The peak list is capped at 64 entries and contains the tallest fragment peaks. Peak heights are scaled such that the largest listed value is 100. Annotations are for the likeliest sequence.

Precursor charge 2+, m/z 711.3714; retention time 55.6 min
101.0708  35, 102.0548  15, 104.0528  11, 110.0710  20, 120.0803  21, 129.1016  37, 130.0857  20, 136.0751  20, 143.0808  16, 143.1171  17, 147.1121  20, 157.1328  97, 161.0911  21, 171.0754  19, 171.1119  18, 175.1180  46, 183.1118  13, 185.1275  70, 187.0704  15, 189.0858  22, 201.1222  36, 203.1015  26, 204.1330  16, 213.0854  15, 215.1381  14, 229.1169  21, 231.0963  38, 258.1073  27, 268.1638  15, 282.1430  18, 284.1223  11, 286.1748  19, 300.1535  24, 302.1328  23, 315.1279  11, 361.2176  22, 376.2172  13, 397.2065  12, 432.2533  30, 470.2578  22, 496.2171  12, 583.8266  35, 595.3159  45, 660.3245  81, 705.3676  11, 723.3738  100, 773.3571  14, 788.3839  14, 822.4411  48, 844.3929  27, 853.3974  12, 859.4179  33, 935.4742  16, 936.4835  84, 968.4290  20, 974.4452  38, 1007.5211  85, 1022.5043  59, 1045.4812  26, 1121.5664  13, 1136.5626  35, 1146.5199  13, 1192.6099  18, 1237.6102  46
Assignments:
ion	m/z
imm(Q)	101.0708
imm(E)	102.0548
imm(Y)	136.0751
a(2)	157.1328
y(1)	175.1180
b(2)	185.1275
int TE-CO	203.1015
int TE-H2O	213.0854
int LT	215.1381
int TE	231.0963
b(3)-H2O	268.1638
int TEA-H2O	284.1223
b(3)	286.1748
int TEA	302.1328
int EAN	315.1279
y(3)	361.2176
b(4)-H2O	397.2065
y(4)	432.2533
y(5)	595.3159
y(6)-H2O	705.3676
y(6)	723.3738
y(7)	822.4411
y(8)	936.4835
y(9)	1007.5211
y(10)	1136.5626
y(11)	1237.6102
Proposed peptide: ALTEANVQYASVR
Confidence in the match: 0.99
PTMs: none | Calculated mass: 1420.7310 Da | Mass error: -2.0 ppm | Matched intensity: 53% | Protein: Tyrosine-protein phosphatase non-receptor type 23 (PTPN23, A0A671VJB7) | Location: 631-643 | Neutral mass: 1420.728 Da | Residues whose order the peaks leave open: A1-L2, S11-V12
Looks chimeric with: TSSTADAQPAWMR/2 at m/z 711.33, with b(2) 189.0858, y(5) 660.3245, y(6) 788.3839, y(7) 859.4179, y(8) 974.4452, y(9) 1045.4812

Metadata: The sample was prepared from Sparus aurata. Conditions of this sample: material: skin mucus; treatment: hypoxia. Protein digestion was performed with trypsin. These spectra were measured on Q Exactive.